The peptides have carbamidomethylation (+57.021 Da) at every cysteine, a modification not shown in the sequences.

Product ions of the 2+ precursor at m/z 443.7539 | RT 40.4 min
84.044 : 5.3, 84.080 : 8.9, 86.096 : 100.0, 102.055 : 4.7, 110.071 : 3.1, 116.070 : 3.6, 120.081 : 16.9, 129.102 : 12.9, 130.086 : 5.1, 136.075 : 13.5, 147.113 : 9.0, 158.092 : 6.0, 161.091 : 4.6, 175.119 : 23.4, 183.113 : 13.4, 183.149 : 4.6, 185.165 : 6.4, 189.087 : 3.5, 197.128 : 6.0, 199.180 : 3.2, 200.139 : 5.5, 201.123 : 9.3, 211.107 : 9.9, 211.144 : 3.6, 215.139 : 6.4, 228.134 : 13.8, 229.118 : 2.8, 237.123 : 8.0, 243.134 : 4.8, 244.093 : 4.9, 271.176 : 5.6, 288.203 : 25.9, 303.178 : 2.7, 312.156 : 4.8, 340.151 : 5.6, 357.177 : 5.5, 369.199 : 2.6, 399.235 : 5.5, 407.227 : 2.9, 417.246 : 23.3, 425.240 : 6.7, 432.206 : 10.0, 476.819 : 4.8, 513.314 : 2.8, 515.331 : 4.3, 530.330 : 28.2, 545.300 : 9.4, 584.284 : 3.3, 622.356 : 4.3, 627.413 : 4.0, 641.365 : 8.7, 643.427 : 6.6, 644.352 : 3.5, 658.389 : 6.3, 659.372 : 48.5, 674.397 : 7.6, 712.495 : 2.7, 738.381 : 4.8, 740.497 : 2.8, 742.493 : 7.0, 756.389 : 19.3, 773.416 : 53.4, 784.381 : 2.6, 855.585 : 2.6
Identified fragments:
175.119,y1 +R
288.203,y2 +L
417.246,y3 +E
530.330,y4 +L
659.372,y5 +E
773.416,y6 +N
228.134,b2 +LN
357.177,b3 +E
158.092,y1-NH3
271.176,y2-NH3
399.235,y3-H2O
641.365,y5-H2O
756.389,y6-NH3
211.107,b2-NH3
340.151,b3-NH3
200.139,a2
215.139,internal EL-CO
243.134,internal EL
244.093,internal NE
84.044,E-H2O immonium
86.096,L/I immonium
102.055,E immonium
Peptide matches:
1. LNELELR, 99%
Modified residues: none
Theoretical neutral mass: 885.4920 Da
Mass error: +1.4 ppm
Intensity explained: 63%
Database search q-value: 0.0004
Source protein: RNA-binding protein (TGME49_263595, S8GMK3)
Residues: 88-94
Observed mass: 885.493 Da

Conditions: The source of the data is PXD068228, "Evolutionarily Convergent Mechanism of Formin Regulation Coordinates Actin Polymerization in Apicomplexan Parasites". Species sampled: Toxoplasma gondii ME49. Recorded for this sample: strain: ME49; extract: in-gel tryptic digest. enzyme=trypsin. The peptides were measured on Orbitrap Eclipse.